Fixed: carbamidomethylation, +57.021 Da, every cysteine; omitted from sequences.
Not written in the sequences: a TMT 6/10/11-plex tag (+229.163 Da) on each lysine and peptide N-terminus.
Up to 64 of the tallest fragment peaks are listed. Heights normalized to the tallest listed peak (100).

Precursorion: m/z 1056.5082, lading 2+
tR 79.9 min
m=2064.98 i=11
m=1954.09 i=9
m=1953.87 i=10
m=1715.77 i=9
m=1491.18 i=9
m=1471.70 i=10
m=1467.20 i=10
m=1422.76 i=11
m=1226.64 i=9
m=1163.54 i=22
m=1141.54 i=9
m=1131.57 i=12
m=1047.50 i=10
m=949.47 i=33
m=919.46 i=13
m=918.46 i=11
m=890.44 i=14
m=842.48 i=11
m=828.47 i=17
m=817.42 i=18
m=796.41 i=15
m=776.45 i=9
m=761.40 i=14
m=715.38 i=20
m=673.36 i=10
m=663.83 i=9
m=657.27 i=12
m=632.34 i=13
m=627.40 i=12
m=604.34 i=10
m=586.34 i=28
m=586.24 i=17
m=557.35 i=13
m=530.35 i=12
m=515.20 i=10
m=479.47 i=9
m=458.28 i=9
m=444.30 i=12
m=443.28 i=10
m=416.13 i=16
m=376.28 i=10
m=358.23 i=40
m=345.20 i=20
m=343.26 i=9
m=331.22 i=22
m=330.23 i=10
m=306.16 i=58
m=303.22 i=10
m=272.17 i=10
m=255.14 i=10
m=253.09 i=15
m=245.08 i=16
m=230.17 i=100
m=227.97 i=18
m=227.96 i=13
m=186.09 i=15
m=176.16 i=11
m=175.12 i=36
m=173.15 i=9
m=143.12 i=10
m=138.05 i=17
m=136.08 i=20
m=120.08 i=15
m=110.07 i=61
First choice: TLCSIDEDFENLSSPR (99%)
Molecular formula: C86[13C]4H143N22[15N]O33S
Precursor error: -1.2 ppm
Backbone bonds with an ion: 8 of 15
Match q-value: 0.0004
Neutral mass: 2111.002 Da
Stretches of unproven order: S4-D6, E7-D8, F9-E10, N11-S14
Peak labels:
m=2064.98 i=11 none
m=1954.09 i=9 none
m=1953.87 i=10 none
m=1715.77 i=9 none
m=1491.18 i=9 none
m=1471.70 i=10 none
m=1467.20 i=10 none
m=1422.76 i=11 none
m=1226.64 i=9 none
m=1163.54 i=22 b8
m=1141.54 i=9 none
m=1131.57 i=12 none
m=1047.50 i=10 precursor-H2O^2
m=949.47 i=33 y8
m=919.46 i=13 b6
m=918.46 i=11 none
m=890.44 i=14 none
m=842.48 i=11 none
m=828.47 i=17 none
m=817.42 i=18 none
m=796.41 i=15 none
m=776.45 i=9 none
m=761.40 i=14 none
m=715.38 i=20 none
m=673.36 i=10 y6
m=663.83 i=9 none
m=657.27 i=12 none
m=632.34 i=13 none
m=627.40 i=12 none
m=604.34 i=10 b3
m=586.34 i=28 none
m=586.24 i=17 none
m=557.35 i=13 none
m=530.35 i=12 none
m=515.20 i=10 none
m=479.47 i=9 none
m=458.28 i=9 none
m=444.30 i=12 b2
m=443.28 i=10 none
m=416.13 i=16 none
m=376.28 i=10 none
m=358.23 i=40 none
m=345.20 i=20 none
m=343.26 i=9 none
m=331.22 i=22 b1
m=330.23 i=10 none
m=306.16 i=58 none
m=303.22 i=10 a1
m=272.17 i=10 y2
m=255.14 i=10 y2-NH3
m=253.09 i=15 none
m=245.08 i=16 none
m=230.17 i=100 intact tag
m=227.97 i=18 none
m=227.96 i=13 none
m=186.09 i=15 none
m=176.16 i=11 none
m=175.12 i=36 y1
m=173.15 i=9 none
m=143.12 i=10 none
m=138.05 i=17 none
m=136.08 i=20 none
m=120.08 i=15 immonium F
m=110.07 i=61 none

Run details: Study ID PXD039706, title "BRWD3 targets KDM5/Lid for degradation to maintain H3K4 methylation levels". Derived from Drosophila melanogaster. Digestion was done with trypsin. Measured on Orbitrap Fusion (HCD).